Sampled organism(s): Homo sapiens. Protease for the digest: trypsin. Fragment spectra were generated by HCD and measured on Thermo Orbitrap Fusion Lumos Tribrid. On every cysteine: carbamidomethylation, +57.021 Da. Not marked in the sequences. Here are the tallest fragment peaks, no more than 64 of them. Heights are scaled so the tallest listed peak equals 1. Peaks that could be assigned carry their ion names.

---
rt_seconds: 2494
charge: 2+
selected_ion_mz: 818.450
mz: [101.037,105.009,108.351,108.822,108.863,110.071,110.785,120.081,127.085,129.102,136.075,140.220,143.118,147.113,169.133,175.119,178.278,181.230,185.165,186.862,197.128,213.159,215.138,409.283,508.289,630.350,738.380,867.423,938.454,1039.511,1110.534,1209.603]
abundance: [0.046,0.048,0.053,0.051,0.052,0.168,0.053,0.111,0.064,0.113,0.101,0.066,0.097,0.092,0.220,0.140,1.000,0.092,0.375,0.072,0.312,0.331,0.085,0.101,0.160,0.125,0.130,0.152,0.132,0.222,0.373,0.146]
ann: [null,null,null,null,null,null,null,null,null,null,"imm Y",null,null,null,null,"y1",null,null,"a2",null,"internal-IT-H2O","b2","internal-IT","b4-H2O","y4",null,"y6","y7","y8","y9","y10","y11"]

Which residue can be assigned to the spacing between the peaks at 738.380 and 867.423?
Spacing 129.043 -> glutamate (E), residue mass 129.043.

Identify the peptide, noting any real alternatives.
LVITVATAETEGYLR
Estimated probability: 0.99

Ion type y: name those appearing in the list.
y1, y4, y6, y7, y8, y9, y10 and y11.

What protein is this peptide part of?
Multifunctional procollagen lysine hydroxylase and glycosyltransferase LH3 (PLOD3, O60568), residues 40 to 54.